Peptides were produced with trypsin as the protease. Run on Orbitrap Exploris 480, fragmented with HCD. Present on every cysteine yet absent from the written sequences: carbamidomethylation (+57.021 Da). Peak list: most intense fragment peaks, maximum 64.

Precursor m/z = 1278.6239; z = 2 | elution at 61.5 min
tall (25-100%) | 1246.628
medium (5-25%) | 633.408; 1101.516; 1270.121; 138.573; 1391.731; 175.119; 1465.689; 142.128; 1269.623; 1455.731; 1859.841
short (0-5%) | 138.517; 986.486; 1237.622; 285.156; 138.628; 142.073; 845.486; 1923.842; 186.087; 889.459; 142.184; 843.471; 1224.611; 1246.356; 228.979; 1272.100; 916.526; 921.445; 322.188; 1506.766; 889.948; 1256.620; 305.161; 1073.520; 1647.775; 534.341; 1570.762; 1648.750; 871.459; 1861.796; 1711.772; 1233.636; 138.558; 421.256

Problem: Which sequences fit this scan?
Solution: GQVISTEREDGSSFM[Oxidation]APDVLVFR
Est. probability: 95%

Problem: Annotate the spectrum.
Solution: 175.119 -> y1, 322.188 -> y2, 421.256 -> y3, 534.341 -> y4, 633.408 -> y5, 845.486 -> y7, 916.526 -> y8, 921.445 -> y16++, 186.087 -> b2, 285.156 -> b3, 871.459 -> b8, 1711.772 -> b16, 1923.842 -> b18, 305.161 -> y2-NH3, 1859.841 -> b18-CH4SO, 843.471 -> a8, 1246.628 -> precursor-CH4SO++, 1269.623 -> precursor-H2O++, 1270.121 -> precursor-NH3++

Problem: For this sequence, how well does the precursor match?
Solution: The m/z calculates to 1278.6236, so the error is +0.3 ppm.

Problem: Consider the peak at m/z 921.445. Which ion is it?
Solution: Ion: y16++. m/z: 921.445. Corresponds to the last 16 residues (REDGSSFMAPDVLVFR), charge 2+.

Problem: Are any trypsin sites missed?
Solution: Total missed: 1 (after R8).

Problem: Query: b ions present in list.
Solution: b2, b3, b8, b16 and b18.